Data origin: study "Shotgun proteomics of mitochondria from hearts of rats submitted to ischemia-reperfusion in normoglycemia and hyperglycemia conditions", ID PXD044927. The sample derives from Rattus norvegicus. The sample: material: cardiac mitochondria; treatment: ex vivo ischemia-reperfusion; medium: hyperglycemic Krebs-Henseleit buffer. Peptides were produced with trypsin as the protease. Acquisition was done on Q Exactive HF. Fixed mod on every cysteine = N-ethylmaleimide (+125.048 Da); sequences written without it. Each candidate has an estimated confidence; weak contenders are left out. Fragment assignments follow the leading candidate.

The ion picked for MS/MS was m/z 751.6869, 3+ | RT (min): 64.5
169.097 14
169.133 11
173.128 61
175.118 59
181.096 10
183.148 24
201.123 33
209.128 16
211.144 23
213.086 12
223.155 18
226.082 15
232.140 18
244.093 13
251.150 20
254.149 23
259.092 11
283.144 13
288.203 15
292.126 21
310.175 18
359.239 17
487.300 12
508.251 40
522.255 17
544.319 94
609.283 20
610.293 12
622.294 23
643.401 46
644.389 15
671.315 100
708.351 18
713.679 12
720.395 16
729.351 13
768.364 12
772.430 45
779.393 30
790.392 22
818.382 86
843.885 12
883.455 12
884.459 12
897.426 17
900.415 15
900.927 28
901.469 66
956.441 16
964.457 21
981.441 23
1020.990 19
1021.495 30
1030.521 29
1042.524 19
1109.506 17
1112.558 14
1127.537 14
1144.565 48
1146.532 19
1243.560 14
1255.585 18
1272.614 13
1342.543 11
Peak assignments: y1+ at 175.12, y2+ at 288.20, y3+ at 359.24, y4+ at 487.30, y5+ at 544.32, y7+ at 772.43, y8+ at 901.47, y9+ at 1030.52, y10+ at 1144.57, y11+ at 1272.61, b2+ at 251.15, b5+ at 508.25, b6+ at 671.32, b7+ at 818.38, b8+ at 981.44, b9+ at 1109.51, y8-H2O+ at 883.46, y10-NH3+ at 1127.54, y11-NH3+ at 1255.59, y15-NH3++ at 900.42, a2+ at 223.16, a7+ at 790.39, internal NE-H2O at 226.08, internal NE at 244.09, internal EE at 259.09, y8-H2O+ isotope at 884.46
Peptide candidates:
1. HIDAAYFYQNEEEVGQALR (very likely)
Molecular formula: C100H145N27O33 | Calculated monoisotopic mass: 2252.0498 Da | Error: -4.9 ppm | Matched intensity: 53% | Bonds covered: 14 of 18 | Neutral mass: 2252.039 Da | Order not shown by the fragments: H1-I2, D3-A5, E13-V14